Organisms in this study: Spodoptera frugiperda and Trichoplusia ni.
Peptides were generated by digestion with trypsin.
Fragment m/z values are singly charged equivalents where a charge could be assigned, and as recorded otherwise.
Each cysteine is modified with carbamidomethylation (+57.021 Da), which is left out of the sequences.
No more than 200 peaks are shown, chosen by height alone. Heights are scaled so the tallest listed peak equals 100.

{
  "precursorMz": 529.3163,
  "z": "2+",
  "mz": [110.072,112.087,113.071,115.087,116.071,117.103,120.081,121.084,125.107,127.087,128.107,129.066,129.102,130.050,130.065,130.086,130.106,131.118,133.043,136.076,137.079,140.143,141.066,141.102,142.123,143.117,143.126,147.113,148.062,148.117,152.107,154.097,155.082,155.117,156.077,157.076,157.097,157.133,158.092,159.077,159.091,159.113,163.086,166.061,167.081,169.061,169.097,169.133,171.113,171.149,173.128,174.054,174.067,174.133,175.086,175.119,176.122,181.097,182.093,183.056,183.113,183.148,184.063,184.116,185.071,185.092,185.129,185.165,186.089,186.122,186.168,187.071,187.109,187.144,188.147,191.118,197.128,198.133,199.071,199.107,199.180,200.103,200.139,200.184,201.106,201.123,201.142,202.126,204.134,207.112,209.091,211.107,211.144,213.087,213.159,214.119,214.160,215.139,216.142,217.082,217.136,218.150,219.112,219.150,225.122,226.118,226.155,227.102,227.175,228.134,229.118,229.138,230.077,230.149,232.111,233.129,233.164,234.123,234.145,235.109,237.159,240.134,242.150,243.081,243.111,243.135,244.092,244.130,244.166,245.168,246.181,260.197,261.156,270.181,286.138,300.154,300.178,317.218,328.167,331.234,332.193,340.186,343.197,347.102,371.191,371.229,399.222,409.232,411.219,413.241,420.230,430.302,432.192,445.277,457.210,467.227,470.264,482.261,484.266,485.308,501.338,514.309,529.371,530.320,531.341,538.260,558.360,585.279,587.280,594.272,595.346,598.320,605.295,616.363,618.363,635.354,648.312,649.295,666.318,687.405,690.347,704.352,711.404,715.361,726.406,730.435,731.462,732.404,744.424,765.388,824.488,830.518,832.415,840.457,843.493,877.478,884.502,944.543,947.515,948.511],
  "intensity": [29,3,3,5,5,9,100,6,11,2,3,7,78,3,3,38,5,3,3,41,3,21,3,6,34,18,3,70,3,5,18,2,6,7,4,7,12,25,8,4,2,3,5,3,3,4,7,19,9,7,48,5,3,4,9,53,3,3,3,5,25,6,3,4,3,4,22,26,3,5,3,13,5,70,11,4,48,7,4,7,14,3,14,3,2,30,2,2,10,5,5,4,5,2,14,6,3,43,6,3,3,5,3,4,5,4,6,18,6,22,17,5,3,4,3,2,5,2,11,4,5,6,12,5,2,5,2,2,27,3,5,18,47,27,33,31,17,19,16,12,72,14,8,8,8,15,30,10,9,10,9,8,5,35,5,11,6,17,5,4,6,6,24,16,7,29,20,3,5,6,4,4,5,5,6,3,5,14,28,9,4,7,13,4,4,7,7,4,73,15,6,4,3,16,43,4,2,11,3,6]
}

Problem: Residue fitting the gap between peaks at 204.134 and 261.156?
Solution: The spacing of 57.022 matches glycine (G), whose residue mass is 57.021.

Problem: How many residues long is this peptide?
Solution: Length: 11 residues.

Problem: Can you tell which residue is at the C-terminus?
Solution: Lysine, K.

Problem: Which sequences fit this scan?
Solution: LTVGEIIAGGK (prob. 99%)

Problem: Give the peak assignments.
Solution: 129.102 (y1-H2O), 130.086 (y1-NH3), 147.113 (y1), 148.117 (y1 isotope), 186.089 (internal-AGG), 186.122 (y2-H2O), 187.109 (y2-NH3), 187.144 (a2), 188.147 (a2 isotope), 197.128 (b2-H2O), 198.133 (b2-H2O isotope), 204.134 (y2), 215.139 (b2), 216.142 (b2 isotope), 242.150 (internal-IAG), 244.130 (y3-NH3), 261.156 (y3), 286.138 (internal-VGE), 300.154 (internal-GEI), 332.193 (y4), 371.229 (b4), 399.222 (internal-VGEI), 413.241 (y9-H2O^2), 445.277 (y5), 482.261 (b5-H2O), 558.360 (y6), 595.346 (b6-H2O), 687.405 (y7), 744.424 (y8), 843.493 (y9), 944.543 (y10)